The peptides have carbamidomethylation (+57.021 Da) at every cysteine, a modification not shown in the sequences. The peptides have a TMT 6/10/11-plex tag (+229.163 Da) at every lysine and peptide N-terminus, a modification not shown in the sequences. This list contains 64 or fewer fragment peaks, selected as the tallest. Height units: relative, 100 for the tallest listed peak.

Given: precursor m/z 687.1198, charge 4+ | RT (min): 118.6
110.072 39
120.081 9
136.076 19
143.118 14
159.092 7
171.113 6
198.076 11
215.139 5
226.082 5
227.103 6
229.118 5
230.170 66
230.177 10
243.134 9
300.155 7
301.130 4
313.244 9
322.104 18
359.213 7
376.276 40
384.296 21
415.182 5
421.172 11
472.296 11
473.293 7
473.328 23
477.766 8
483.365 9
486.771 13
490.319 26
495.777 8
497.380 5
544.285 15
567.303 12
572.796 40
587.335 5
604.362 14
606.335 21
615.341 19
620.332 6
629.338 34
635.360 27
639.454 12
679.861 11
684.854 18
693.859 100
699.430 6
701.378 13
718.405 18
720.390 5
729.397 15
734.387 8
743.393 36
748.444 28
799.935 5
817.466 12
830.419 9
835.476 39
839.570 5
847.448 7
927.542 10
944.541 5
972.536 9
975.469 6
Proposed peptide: no reliable match
Precursor neutral mass: 2744.450 Da

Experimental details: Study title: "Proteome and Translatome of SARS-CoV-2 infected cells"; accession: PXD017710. Organism(s): Homo sapiens. Sample details: run type: fraction series; material: cells; fraction: 3. Digestion: trypsin. The measurements used Q Exactive HF as the mass spectrometer and HCD for fragmentation.